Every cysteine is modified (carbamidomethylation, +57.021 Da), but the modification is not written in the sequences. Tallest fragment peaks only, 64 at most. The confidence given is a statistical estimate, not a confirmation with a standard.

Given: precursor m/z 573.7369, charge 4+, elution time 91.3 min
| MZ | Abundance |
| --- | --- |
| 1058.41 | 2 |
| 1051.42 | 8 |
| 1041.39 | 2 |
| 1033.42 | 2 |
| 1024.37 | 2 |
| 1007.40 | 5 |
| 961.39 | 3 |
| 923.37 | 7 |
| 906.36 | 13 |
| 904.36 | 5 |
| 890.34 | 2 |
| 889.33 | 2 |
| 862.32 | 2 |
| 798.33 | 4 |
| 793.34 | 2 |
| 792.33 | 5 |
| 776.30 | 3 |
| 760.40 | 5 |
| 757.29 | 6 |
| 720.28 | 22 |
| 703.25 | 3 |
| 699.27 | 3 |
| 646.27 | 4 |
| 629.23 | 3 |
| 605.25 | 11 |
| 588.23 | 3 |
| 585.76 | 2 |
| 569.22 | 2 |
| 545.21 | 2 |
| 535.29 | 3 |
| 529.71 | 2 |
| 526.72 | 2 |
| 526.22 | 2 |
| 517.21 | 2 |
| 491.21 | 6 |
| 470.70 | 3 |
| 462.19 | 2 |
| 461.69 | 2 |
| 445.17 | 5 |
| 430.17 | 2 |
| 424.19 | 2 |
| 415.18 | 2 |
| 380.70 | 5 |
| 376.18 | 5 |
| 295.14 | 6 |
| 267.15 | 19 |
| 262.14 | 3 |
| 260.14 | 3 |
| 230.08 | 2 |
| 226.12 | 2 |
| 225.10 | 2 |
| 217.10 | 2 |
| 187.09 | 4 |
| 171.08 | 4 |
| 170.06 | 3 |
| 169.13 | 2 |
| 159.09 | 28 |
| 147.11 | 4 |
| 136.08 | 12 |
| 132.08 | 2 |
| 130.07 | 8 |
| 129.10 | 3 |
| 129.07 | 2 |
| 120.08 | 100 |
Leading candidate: FFTSHN[Deamidated]GMQFSTWDNDNDK (90%)
Bond coverage: 12 of 18 | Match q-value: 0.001 | From protein: Fibrinogen gamma chain (FGG, P02679) | Protein positions: 329-347 | Protein's organism: Homo sapiens | Neutral mass: 2290.918 Da
Assignments:
147.11  y1
262.14  y2
376.18  y3
491.21  y4
605.25  y5
720.28  y6
906.36  y7
1007.40  y8
295.14  b2
792.33  b7
923.37  b8
462.19  b8(2+)
1051.42  b9
526.22  b9(2+)
129.10  y1-H2O
703.25  y6-NH3
889.33  y7-NH3
445.17  y7-NH3(2+)
1033.42  b9-H2O
517.21  b9-H2O(2+)
267.15  a2
230.08  DN internal
120.08  imm. F
159.09  imm. W
526.72  b9(2+) isotope
890.34  y7-NH3 isotope

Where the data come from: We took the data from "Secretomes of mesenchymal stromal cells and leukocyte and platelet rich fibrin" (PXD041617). The sample originates from Homo sapiens. Sample details: material: L-PRF conditioned medium; extract: conditioned medium, 3 kDa ultrafiltration. Digestion of the proteins employed trypsin. Spectra were acquired by HCD fragmentation; the instrument was LTQ Orbitrap Elite.